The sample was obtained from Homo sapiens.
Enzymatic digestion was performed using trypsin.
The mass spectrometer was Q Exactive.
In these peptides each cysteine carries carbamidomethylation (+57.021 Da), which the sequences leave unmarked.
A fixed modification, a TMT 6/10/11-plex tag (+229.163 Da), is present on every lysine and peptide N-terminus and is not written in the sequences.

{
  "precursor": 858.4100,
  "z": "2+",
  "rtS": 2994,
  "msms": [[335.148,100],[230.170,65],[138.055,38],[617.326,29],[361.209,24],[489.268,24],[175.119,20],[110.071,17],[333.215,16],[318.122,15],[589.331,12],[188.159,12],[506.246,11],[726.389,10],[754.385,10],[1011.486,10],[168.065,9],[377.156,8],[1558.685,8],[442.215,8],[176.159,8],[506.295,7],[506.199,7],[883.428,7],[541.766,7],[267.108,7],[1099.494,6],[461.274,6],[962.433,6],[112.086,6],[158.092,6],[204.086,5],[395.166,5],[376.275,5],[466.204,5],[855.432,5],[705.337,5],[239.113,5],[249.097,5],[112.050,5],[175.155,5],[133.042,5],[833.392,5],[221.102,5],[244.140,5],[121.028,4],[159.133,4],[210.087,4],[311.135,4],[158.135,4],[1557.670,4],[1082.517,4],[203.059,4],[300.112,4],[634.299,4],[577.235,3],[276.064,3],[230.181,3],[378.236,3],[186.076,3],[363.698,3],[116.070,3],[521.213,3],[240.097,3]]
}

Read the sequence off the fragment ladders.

The 2+ precursor at m/z 858.4100 corresponds to a neutral mass of 1714.805 Da.

y ladder, starting at 19.018 for water plus a proton, read from the C-terminus:
y1 175.119: +156.101 = R
y2 335.148: +160.029 = C(+57.02)
y? 521.213: +186.065 = a mass that would fit W, or A + D, or E + G
y? 634.299: +113.086 = L/I
y? 705.337: +71.038 = A
y? 833.392: +128.055 = Q
y? 962.433: +129.041 = E
y? 1099.494: +137.061 = H
Remaining mass between the last y ion and MH+: 616.32 = residues not identified by this step

The b ladder begins at 1.007 (a proton) and is read from the N-terminus:
b1 361.209: +360.202 = M with the terminal +229.16
b2 489.268: +128.059 = Q
b3 617.326: +128.058 = Q
b4 754.385: +137.059 = H
b5 883.428: +129.043 = E
b6 1011.486: +128.058 = Q
b7 1082.517: +71.031 = A

These singly charged ions give only part of the sequence: MQQHEQAL[186.065]CR. L = Leu or Ile.

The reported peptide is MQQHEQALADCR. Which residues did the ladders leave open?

AD weighs 186.064, for the gap of 186.065.
Total: 1714.808 Da calculated, 1714.805 Da from the precursor.

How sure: confident
Peak annotations: 335.15 -> y2, 230.17 -> whole tag, 617.33 -> b3, 361.21 -> b1, 489.27 -> b2, 175.12 -> y1, 110.07 -> Imm-H, 333.22 -> a1, 318.12 -> y2-NH3, 589.33 -> a3, 506.25 -> b6^2, 726.39 -> a4, 754.39 -> b4, 1011.49 -> b6, 377.16 -> internal QHE-H2O, 883.43 -> b5, 541.77 -> b7^2, 267.11 -> internal HE, 1099.49 -> y9, 461.27 -> a2, 962.43 -> y8, 112.09 -> Imm-R-NH3, 158.09 -> y1-NH3, 395.17 -> internal QHE, 466.20 -> internal HEQA, 855.43 -> a5, 705.34 -> y6, 239.11 -> internal HE-CO, 249.10 -> internal HE-H2O, 133.04 -> Imm-C(cam), 833.39 -> y7, 1082.52 -> b7, 634.30 -> y5, 276.06 -> internal DC, 521.21 -> y4